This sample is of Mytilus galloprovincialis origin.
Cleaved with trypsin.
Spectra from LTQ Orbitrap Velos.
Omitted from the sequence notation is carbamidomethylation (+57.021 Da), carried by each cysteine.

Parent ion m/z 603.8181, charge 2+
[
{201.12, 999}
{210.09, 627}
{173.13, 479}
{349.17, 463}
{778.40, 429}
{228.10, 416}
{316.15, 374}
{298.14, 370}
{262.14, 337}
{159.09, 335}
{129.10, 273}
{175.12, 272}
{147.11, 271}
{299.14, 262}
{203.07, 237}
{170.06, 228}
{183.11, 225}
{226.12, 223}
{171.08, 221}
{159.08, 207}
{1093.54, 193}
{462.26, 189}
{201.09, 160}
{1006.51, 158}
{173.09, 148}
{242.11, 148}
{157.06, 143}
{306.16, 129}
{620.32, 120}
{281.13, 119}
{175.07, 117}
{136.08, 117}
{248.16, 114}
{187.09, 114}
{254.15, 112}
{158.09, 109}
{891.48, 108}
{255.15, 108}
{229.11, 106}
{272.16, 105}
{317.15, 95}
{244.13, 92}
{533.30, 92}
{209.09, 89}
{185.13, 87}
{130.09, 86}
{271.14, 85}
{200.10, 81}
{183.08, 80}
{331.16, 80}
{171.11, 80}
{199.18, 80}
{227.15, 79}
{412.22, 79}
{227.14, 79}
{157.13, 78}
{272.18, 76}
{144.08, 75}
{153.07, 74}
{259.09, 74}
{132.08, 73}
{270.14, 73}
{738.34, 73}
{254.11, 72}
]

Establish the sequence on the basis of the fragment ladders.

The precursor's neutral mass is 1205.622 Da, given m/z 603.8181 and charge 2+.

y series | from C-terminus | start H2O + H+ (19.018):
y1 147.11: +128.09 = K
y2 262.14: +115.03 = D
y3 349.17: +87.03 = S
y4 462.26: +113.09 = L/I
y5 533.30: +71.04 = A
y6 620.32: +87.02 = S
y8 778.40: +158.08 = a mass that would fit A + S, or G + T
y9 891.48: +113.08 = L/I
y10 1006.51: +115.03 = D
y11 1093.54: +87.03 = S
Whole peptide (MH+) minus the last y ion: 113.09 = L/I

Beginning at a proton (1.007), read the b ions from the N-terminus:
b2 201.12: +200.11 = a mass that would fit L/I + S, or T + V
b3 316.15: +115.03 = D

Partial sequence: LSDL<158.08>SALSDK. Each L may be isoleucine.

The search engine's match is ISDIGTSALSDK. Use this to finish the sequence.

158.08 = GT (calculated 158.069)
Total: 1205.614 Da calculated, 1205.622 Da from the precursor.

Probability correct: 0.99
Peaks accounted for: 129.10 y1-H2O+, 130.09 y1-NH3+, 147.11 y1+, 157.13 int. AL-CO, 159.08 int. GT, 171.11 int. IG, 173.13 a2+, 175.07 int. SD-CO, 183.11 b2-H2O+, 185.13 int. AL, 201.12 b2+, 203.07 int. SD, 244.13 y2-H2O+, 254.15 int. IGT-H2O, 262.14 y2+, 272.16 int. IGT, 298.14 b3-H2O+, 316.15 b3+, 317.15 int. GTSA, 331.16 y3-H2O+, 349.17 y3+, 462.26 y4+, 533.30 y5+, 620.32 y6+, 778.40 y8+, 891.48 y9+, 1006.51 y10+, 1093.54 y11+